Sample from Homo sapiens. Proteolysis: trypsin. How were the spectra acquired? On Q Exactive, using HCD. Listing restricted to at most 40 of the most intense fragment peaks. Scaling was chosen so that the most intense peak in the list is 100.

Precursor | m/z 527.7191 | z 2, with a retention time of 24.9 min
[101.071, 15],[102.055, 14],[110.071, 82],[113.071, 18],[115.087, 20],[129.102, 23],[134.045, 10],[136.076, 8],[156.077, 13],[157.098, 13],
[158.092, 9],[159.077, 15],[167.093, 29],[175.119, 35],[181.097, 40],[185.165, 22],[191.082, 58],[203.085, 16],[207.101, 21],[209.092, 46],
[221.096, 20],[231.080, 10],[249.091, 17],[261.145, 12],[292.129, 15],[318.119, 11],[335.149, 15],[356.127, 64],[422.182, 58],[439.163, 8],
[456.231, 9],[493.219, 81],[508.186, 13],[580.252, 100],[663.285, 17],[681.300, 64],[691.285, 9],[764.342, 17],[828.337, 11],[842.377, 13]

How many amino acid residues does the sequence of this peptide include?
It contains 9 residues.

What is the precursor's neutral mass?
Applying (m/z − 1.00728) × 2 yields 1053.424 Da.

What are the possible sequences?
EPM[Oxidation]TSASC[Carbamidomethyl]R - confident

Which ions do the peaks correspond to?
y5 (580.252) | y4 (493.219) | y6 (681.300) | b3-H2O (356.127) | y3 (422.182) | b2-H2O (209.092) | y1 (175.119) | int. M[Oxidation]T-CO (221.096) | y6-H2O (663.285) | y7-CH4SO (764.342) | int. M[Oxidation]T (249.091) | y2 (335.149) | int. SA (159.077) | a1 (102.055) | y7 (828.337) | int. M[Oxidation]T-H2O (231.080) | y1-NH3 (158.092)

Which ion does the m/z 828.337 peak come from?
mz=828.337; ion=y7; description=the last 7 residues (MTSASCR), charge 1+